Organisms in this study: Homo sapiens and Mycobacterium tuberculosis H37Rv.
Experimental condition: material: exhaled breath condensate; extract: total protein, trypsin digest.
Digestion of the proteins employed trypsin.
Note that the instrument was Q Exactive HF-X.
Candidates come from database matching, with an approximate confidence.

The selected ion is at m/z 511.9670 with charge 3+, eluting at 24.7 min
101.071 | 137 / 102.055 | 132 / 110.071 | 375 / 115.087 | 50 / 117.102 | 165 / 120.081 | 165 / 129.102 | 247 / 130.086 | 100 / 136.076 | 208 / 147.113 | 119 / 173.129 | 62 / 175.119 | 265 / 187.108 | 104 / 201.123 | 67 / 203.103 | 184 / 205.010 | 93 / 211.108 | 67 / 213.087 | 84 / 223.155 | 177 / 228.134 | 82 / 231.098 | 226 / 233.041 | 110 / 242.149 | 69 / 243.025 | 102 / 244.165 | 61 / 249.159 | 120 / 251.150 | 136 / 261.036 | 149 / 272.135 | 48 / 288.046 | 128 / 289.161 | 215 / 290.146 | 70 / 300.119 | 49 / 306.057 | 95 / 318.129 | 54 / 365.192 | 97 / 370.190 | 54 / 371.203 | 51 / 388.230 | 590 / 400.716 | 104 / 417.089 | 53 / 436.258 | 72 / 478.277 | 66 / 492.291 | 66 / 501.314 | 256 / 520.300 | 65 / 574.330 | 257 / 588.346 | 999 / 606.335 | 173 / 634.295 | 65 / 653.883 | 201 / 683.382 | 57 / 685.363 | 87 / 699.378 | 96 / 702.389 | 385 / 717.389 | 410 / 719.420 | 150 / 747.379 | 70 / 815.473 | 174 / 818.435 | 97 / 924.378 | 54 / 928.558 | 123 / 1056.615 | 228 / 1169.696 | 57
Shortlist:
1. VQHIQLLQK(cm)NVR, probability 0.75
Neutral mass: 1532.879 Da
Explained peaks: 101.07 (immonium Q); 110.07 (immonium H); 175.12 (y1); 211.11 (b2-NH3); 228.13 (b2); 365.19 (b3); 371.20 (y3-NH3); 388.23 (y3); 436.26 (y10^3+); 478.28 (b4); 492.29 (HIQL internal); 520.30 (y8-NH3^2+); 574.33 (y4); 606.34 (b5); 653.88 (y10^2+); 685.36 (y5-NH3); 702.39 (y5); 719.42 (b6); 815.47 (y6); 928.56 (y7); 1056.62 (y8); 1169.70 (y9)